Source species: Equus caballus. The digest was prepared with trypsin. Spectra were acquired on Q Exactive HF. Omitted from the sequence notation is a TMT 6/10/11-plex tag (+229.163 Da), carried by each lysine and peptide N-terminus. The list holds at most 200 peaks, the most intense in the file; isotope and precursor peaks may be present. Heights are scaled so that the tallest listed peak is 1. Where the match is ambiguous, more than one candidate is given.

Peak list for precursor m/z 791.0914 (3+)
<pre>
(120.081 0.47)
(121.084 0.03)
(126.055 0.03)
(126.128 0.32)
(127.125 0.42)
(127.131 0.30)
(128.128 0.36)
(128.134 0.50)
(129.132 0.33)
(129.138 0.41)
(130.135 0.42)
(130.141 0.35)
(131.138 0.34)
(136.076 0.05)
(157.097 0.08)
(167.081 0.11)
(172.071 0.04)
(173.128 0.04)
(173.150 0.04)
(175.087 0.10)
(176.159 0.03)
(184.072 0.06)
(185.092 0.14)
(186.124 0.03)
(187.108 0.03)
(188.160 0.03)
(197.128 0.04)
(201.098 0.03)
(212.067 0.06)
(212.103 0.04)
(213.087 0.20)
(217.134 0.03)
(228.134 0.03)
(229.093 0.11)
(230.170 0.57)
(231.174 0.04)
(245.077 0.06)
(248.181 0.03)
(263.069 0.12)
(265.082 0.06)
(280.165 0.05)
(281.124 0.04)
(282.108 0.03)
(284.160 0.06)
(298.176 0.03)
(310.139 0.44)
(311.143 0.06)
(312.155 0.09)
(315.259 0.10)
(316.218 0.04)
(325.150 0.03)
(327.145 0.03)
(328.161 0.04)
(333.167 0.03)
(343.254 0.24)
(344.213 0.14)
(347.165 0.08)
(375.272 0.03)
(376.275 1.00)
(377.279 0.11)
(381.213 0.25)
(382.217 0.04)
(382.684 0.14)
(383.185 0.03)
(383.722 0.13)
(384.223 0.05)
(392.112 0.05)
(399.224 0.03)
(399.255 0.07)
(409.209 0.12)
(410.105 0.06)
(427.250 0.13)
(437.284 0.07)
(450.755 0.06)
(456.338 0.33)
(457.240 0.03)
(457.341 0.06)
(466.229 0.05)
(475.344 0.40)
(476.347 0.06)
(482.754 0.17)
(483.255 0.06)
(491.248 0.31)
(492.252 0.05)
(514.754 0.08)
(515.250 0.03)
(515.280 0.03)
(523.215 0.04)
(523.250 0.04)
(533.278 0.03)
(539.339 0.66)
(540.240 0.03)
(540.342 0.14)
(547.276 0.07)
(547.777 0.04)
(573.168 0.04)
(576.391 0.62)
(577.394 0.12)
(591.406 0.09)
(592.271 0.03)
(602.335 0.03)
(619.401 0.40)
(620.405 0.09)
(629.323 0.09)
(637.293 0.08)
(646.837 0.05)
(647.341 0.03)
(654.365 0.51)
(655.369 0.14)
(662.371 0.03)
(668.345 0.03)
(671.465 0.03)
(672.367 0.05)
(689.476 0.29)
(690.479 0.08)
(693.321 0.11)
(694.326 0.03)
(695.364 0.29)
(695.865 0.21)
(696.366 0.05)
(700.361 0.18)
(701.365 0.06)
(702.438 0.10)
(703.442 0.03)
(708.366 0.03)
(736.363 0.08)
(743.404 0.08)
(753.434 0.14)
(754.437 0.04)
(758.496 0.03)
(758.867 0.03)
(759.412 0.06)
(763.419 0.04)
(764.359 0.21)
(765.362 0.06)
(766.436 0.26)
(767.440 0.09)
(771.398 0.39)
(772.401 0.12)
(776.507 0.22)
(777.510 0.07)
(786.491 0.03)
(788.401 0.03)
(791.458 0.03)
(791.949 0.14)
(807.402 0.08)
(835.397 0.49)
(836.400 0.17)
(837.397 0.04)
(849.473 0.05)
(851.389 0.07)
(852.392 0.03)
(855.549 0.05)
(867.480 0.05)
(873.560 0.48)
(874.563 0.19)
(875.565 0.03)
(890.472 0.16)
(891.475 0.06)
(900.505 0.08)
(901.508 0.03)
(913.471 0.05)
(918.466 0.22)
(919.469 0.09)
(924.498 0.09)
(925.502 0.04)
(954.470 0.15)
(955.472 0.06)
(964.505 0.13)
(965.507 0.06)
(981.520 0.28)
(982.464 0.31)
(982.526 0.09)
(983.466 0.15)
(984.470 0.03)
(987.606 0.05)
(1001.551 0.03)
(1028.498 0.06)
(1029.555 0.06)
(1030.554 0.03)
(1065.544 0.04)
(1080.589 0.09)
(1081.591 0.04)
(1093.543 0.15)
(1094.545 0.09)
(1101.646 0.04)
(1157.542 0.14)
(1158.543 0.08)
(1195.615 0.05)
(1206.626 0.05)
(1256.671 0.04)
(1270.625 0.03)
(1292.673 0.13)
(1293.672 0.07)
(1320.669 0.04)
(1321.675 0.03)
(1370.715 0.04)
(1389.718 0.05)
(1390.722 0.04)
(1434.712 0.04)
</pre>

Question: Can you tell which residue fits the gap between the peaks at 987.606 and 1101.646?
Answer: They sit 114.040 apart, and that matches asparagine (N) (residue mass 114.043).

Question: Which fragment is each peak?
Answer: 126.13 is reporter; 127.13 is reporter; 127.13 is reporter; 128.13 is reporter; 128.13 is reporter; 129.13 is reporter; 129.14 is reporter; 130.14 is reporter; 130.14 is reporter; 131.14 is reporter; 136.08 is immonium Y; 230.17 is cleaved tag; 231.17 is cleaved tag+i; 280.17 is internal PSL-H2O; 298.18 is internal PSL; 315.26 is a1; 343.25 is b1; 376.28 is y1; 377.28 is y1+i; 392.11 is internal M[+15.9949]DE; 399.22 is internal PSLT; 410.11 is internal M[+15.9949]M[+15.9949]D; 437.28 is y6²⁺; 456.34 is b2; 457.34 is b2+i; 475.34 is y2; 476.35 is y2+i; 573.17 is internal YM[+15.9949]M[+15.9949]D; 576.39 is y3; 577.39 is y3+i; 591.41 is a3; 619.40 is b3; 620.41 is b3+i; 671.47 is y4-H2O; 689.48 is y4; 690.48 is y4+i; 702.44 is b4-CH4SO; 703.44 is b4-CH4SO+i; 758.50 is y5-H2O; 766.44 is b4; 767.44 is b4+i; 776.51 is y5; 777.51 is y5+i; 849.47 is b5-CH4SO; 855.55 is y6-H2O; 873.56 is y6; 874.56 is y6+i; 875.57 is y6+2i; 913.47 is b5; 964.51 is b6-CH4SO; 965.51 is b6-CH4SO+i; 987.61 is y7; 1028.50 is b6; 1093.54 is b7-CH4SO; 1094.55 is b7-CH4SO+i; 1101.65 is y8; 1157.54 is b7; 1158.54 is b7+i; 1206.63 is b8-CH4SO; 1270.63 is b8; 1320.67 is b9-CH4SO; 1321.68 is b9-CH4SO+i; 1434.71 is b10-CH4SO

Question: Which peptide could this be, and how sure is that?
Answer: ILYM[+15.9949]M[+15.9949]DEINNPSLTVK (confidence 0.99)

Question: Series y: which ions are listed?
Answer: y1, y2, y3, y4, y5, y6, y7 and y8.

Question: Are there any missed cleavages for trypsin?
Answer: None were missed.

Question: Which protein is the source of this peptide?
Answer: Cytochrome c oxidase subunit 2 (MT-CO2, P48660), residues 83 to 98 (shared; other genes: 3).